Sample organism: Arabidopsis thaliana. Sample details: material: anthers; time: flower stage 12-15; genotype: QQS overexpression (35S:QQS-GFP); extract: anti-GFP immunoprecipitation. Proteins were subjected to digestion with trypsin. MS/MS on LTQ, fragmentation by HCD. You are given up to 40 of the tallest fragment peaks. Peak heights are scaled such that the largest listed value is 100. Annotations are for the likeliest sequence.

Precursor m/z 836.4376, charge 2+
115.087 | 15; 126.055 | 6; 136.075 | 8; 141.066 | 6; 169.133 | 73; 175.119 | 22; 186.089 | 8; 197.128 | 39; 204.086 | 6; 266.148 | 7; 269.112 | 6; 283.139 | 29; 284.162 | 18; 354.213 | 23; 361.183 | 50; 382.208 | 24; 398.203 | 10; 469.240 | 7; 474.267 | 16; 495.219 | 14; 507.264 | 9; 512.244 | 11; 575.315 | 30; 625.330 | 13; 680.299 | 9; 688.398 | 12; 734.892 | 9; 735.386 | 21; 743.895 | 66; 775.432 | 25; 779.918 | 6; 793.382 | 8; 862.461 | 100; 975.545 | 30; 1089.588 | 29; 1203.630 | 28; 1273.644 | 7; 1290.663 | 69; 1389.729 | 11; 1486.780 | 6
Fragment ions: y1 (175.119); y3 (361.183); y4 (474.267); y5 (575.315); y6 (688.398); y7 (775.432); y8 (862.461); y9 (975.545); y10 (1089.588); y11 (1203.630); y12 (1290.663); y13 (1389.729); y14 (1486.780); y14(2+) (743.895); b3 (186.089); b4 (283.139); b5 (382.208); b6 (469.240); y12-NH3 (1273.644); y14-H2O(2+) (734.892); y14-NH3(2+) (735.386); b8-NH3 (680.299); b9-NH3 (793.382); a5 (354.213); int(PV-CO) (169.133); int(PV) (197.128); int(PVS-H2O) (266.148); int(PVS) (284.162); int(PVSN) (398.203); int(PVSNN) (512.244); int(PVSNNI) (625.330)
Putative IDs:
#1 GGAPVSNNISSLTIGER: firm, 99%
Modifications: none
Formula: C69H118N22O26
Precursor error: +1.1 ppm
Backbone bonds with an ion: 13 of 16
Measured neutral mass: 1670.861 Da